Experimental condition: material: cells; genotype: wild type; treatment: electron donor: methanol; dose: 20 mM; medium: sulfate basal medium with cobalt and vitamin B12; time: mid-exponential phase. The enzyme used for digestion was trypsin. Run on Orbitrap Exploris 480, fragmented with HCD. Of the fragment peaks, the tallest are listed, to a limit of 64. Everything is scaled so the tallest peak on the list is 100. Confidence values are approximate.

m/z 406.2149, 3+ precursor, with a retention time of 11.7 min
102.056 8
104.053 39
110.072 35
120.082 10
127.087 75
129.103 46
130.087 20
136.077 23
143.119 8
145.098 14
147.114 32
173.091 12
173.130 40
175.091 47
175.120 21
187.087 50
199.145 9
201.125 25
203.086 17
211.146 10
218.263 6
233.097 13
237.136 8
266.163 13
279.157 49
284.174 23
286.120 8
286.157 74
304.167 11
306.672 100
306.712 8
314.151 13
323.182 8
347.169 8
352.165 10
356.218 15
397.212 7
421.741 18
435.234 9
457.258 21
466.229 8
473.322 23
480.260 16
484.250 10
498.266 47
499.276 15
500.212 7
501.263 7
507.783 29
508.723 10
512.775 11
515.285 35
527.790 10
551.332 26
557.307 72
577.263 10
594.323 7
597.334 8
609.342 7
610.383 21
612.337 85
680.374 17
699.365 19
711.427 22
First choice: AMTAMTHGLRK
Reliability: high, 99%
Lower-ranked matches: -
Calculated monoisotopic mass: 1215.6216 Da
Measured neutral mass: 1215.623 Da
Marked peaks: 104.05: Imm-M, 110.07: Imm-H, 129.10: y1-H2O, 130.09: y1-NH3, 147.11: y1, 175.09: a2, 203.09: b2, 286.12: b3-H2O, 356.22: y6++, 421.74: y7++, 457.26: y8++, 473.32: y4, 507.78: y9++, 610.38: y5, 711.43: y6